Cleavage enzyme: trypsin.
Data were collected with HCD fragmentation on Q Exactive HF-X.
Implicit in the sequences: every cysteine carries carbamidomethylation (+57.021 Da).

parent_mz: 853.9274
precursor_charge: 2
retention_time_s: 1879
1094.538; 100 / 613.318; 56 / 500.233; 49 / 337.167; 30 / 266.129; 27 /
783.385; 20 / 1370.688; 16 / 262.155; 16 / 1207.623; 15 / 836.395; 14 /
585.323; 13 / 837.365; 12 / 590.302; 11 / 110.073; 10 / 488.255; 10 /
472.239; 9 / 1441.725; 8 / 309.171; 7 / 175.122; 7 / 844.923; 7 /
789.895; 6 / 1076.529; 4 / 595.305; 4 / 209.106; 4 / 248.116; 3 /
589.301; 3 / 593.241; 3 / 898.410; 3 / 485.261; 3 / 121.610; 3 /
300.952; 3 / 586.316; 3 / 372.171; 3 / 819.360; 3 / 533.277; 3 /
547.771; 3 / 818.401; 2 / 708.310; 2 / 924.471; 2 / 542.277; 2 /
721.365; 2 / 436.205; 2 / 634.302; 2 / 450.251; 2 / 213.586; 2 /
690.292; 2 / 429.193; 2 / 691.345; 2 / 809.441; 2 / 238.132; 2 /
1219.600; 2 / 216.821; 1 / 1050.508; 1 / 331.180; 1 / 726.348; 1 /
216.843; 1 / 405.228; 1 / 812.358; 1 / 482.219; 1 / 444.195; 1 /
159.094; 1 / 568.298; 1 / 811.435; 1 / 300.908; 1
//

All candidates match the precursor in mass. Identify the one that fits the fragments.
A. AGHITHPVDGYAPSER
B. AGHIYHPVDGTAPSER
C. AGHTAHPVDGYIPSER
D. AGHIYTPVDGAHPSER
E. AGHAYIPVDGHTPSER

E; AGHAYIPVDGHTPSER. Count the b and y ions that match: 8 for A, 9 for B, 8 for C, 9 for D and 20 for E.

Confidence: high, 99%
Marked peaks:
ion	m/z
y10	1094.54
b6	613.32
b5	500.23
b4	337.17
b3	266.13
y7	783.39
y12	1370.69
y11	1207.62
a6	585.32
imm(H)	110.07
y4	488.26
a5	472.24
y13	1441.73
a4	309.17
y1	175.12
precursor-18^2	844.92
y14^2	789.90
y10-18	1076.53
b6-18	595.31
HA internal	209.11
b3-18	248.12
y5	589.30
y8	898.41
HAY internal	372.17
y10^2	547.77
y15^2	818.40
b9	924.47
y13^2	721.37
GHAY internal	429.19
b8	809.44
a3	238.13
b12	1219.60
b8^2	405.23
b5-18	482.22